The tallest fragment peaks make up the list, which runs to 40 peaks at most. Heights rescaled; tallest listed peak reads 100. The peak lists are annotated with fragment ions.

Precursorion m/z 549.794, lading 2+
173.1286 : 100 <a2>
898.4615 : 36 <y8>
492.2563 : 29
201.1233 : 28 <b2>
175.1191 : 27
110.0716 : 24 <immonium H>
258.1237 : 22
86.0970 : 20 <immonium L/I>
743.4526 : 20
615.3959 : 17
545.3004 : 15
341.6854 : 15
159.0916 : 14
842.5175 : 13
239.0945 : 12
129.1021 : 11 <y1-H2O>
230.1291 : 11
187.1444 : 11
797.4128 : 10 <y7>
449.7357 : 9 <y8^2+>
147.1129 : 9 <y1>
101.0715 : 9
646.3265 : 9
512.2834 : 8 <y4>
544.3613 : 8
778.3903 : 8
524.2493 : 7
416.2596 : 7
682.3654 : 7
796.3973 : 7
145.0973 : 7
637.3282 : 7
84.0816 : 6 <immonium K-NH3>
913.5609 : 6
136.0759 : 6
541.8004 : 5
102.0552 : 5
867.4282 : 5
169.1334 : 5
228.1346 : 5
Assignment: TVTGLDHLDK - 0.90
PTMs: none; Elemental formula: C47H79N13O17; Calculated mass: 1097.5717 Da; Share of listed intensity explained: 45%; Taxon: Frankia alni; Order not shown by the fragments: T1-V2, G4-D6, H7-D9
Likely also present: WAVQAAAVRK [z=2] - b2 258.12, y6 615.40, y7 743.45, y8 842.52, y9 913.56

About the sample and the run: The sample analysed here came from Frankia alni ACN14a. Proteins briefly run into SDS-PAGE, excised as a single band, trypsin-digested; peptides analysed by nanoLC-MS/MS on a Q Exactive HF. Sample details: strain: ACN14a. Enzymatic digestion was performed using trypsin.